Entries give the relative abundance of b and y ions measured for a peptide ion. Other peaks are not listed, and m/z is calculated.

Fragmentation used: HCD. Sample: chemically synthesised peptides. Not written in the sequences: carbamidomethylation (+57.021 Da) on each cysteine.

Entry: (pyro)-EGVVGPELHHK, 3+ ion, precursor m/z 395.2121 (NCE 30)
147.11 [7%] [y1+]
169.06 [5%] [b2+]
268.13 [6%] [b3+]
284.17 [16%] [y2+]
367.20 [2%] [b4+]
380.71 [38%] [y6++]
409.22 [100%] [y7++]
421.23 [11%] [y3+]
458.75 [14%] [y8++]
534.31 [9%] [y4+]
663.36 [15%] [y5+]
760.41 [3%] [y6+]
817.43 [6%] [y7+]

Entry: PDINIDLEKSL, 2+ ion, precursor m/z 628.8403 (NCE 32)
132.10 [6%] [y1+]
213.09 [100%] [b2+]
219.13 [16%] [y2+]
326.17 [26%] [b3+]
347.23 [37%] [y3+]
440.21 [44%] [b4+]
476.27 [11%] [y4+]
553.30 [22%] [b5+]
563.29 [10%] [b10++]
589.36 [11%] [y5+]
668.33 [22%] [b6+]
704.38 [24%] [y6+]
817.47 [11%] [y7+]
910.45 [10%] [b8+]
931.51 [17%] [y8+]
1044.59 [17%] [y9+]
1159.62 [14%] [y10+]

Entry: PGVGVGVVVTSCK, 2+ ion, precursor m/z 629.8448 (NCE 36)
147.11 [15%] [y1+]
155.08 [100%] [b2+]
254.15 [32%] [b3+]
307.14 [31%] [y2+]
311.17 [47%] [b4+]
394.18 [27%] [y3+]
410.24 [14%] [b5+]
467.26 [6%] [b6+]
495.22 [50%] [y4+]
566.33 [11%] [b7+]
594.29 [33%] [y5+]
665.40 [9%] [b8+]
693.36 [31%] [y6+]
764.47 [2%] [b9+]
792.43 [8%] [y7+]
849.45 [50%] [y8+]
865.51 [1%] [b10+]
948.52 [10%] [y9+]
1005.54 [30%] [y10+]
1104.61 [6%] [y11+]
1161.63 [12%] [y12+]

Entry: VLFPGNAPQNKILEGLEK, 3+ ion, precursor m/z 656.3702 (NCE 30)
147.11 [4%] [y1+]
213.16 [42%] [b2+]
276.16 [4%] [y2+]
360.23 [5%] [b3+]
389.24 [1%] [y3+]
446.26 [9%] [y4+]
522.31 [1%] [y9++]
575.30 [8%] [y5+]
634.86 [1%] [y11++]
688.39 [16%] [y6+]
727.40 [5%] [y13++]
755.91 [5%] [y14++]
796.44 [4%] [b8+]
801.47 [10%] [y7+]
804.44 [100%] [y15++]
877.98 [37%] [y16++]
1043.61 [2%] [y9+]